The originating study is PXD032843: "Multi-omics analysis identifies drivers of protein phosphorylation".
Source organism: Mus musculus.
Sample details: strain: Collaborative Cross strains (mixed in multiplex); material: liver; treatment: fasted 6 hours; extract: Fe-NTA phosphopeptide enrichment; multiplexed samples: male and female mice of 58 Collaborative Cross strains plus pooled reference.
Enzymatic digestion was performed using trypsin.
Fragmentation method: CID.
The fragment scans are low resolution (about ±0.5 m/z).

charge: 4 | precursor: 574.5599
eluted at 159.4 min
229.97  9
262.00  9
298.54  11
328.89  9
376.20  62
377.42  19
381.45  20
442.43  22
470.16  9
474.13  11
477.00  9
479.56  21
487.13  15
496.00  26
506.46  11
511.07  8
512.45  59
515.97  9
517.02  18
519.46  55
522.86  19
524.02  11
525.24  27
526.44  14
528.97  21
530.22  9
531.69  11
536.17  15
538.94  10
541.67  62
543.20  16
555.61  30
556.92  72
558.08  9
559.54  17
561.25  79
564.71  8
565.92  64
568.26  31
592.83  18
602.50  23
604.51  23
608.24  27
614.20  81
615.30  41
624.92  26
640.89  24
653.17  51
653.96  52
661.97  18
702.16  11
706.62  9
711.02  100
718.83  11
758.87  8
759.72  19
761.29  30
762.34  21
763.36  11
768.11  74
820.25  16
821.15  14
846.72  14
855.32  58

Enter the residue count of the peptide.
Peptide length = 16 residues.

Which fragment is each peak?
376.20 [y1]; 512.45 [y11 3+]; 525.24 [b3-H2O]; 543.20 [b3]; 561.25 [y12 3+]; 568.26 [y7 2+]; 614.20 [b4]; 615.30 [b4 iso1]; 624.92 [y8 2+]; 653.17 [y9 2+]; 706.62 [b11 2+]; 711.02 [y10 2+]; 761.29 [b5]; 768.11 [y11 2+]; 820.25 [b13 2+]; 855.32 [b14-H3PO4 2+]

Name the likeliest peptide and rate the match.
[TMT6plex]-VITAFNDGLNHLDS[Phospho]LK[TMT6plex]
Est. probability: 99%
Alternative assignments: none close

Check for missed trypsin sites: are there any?
There are none.